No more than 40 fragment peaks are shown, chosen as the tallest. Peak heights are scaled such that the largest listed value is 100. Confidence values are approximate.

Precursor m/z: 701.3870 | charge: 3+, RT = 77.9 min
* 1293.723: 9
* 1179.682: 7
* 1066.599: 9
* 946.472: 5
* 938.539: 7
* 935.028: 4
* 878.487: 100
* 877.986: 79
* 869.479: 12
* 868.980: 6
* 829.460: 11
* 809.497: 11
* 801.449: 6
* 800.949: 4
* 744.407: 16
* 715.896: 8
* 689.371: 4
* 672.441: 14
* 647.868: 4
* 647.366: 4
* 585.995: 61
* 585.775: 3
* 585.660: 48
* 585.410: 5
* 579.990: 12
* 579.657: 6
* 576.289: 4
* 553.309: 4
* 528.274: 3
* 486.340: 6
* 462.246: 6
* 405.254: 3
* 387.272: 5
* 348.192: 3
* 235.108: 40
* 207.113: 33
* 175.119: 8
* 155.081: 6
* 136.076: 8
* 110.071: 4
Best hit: AYIPGIGHNLQEHSVVLVR (0.99)
Monoisotopic mass: 2101.1433 Da
Matched intensity: 93%
Bond coverage: 16 of 18
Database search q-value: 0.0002
Neutral mass: 2101.139 Da
Peak annotations: 110.071 is immonium H | 136.076 is immonium Y | 155.081 is int. PG | 175.119 is y1 | 207.113 is a2 | 235.108 is b2 | 348.192 is b3 | 387.272 is y3 | 405.254 is y7^2 | 462.246 is int. PGIGH | 486.340 is y4 | 576.289 is int. PGIGHN | 585.410 is y5 | 585.660 is y16^3 | 585.995 is y16^3+i | 647.366 is y11^2 | 647.868 is y11^2+i | 672.441 is y6 | 715.896 is y12^2 | 744.407 is y13^2 | 800.949 is y14^2 | 801.449 is y14^2+i | 809.497 is y7 | 829.460 is y15^2 | 868.980 is y16-H2O^2 | 869.479 is y16-NH3^2 | 877.986 is y16^2 | 878.487 is y16^2+i | 938.539 is y8 | 1066.599 is y9 | 1179.682 is y10 | 1293.723 is y11

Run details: The sample derives from Arabidopsis thaliana. The sample: genotype: DCS2 overexpression (YFP tag); treatment: immunoprecipitation bait DCS2 (YFP tag). The proteins underwent trypsin digestion. Instrument: Orbitrap Fusion; fragmentation: HCD.